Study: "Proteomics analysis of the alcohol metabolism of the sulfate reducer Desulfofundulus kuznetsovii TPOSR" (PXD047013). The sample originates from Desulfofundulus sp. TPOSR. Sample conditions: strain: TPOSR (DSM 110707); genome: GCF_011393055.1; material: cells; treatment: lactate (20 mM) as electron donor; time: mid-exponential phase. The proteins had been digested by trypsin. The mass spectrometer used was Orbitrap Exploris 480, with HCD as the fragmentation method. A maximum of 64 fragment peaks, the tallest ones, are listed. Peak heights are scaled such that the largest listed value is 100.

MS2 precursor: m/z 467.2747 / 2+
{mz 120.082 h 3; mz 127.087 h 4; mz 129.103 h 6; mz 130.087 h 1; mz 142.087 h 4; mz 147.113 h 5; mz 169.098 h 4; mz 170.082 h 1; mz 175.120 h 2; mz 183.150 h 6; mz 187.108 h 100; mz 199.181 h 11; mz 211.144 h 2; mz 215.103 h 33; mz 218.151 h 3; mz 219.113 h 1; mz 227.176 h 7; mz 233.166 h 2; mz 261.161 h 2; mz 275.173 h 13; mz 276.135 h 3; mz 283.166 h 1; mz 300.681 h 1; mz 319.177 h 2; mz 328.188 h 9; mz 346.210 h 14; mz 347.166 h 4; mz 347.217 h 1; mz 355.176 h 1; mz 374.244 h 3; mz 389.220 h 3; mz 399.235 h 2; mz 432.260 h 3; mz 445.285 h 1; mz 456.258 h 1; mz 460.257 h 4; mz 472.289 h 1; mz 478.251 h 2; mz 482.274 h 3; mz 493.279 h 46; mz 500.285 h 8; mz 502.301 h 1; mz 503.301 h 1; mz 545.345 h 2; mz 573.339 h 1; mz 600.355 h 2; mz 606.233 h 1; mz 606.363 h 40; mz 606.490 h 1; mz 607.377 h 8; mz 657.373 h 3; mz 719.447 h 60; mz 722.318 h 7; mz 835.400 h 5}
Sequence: DVLIFAGAK
Conf.: almost certain, 99%
Modified residues: none | Elemental formula: C44H72N10O12 | Precursor error: +1.9 ppm | Bond coverage: 7 of 8 | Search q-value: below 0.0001 | Protein: Formate--tetrahydrofolate ligase (fhs, A0A1M6DXT7) | Observed mass: 932.535 Da | Residues whose order the peaks leave open: D1-V2
Matched peaks: 120.082 Imm-F, 129.103 y1-H2O, 130.087 y1-NH3, 147.113 y1, 187.108 a2, 199.181 internal LI-CO, 215.103 b2, 218.151 y2, 219.113 internal FA, 227.176 internal LI, 233.166 internal IF-CO, 261.161 internal IF, 275.173 y3, 276.135 internal FAG, 328.188 b3, 346.210 y4, 374.244 internal LIF, 389.220 internal IFAG, 445.285 internal LIFA, 493.279 y5, 606.363 y6, 719.447 y7
Likely co-fragmented peptide: RLETPFGPAWVK, 3+, precursor 467.60. Ions: 399.235 b3, 432.260 y3, 500.285 b4, 503.301 y4, 600.355 y5, 657.373 y6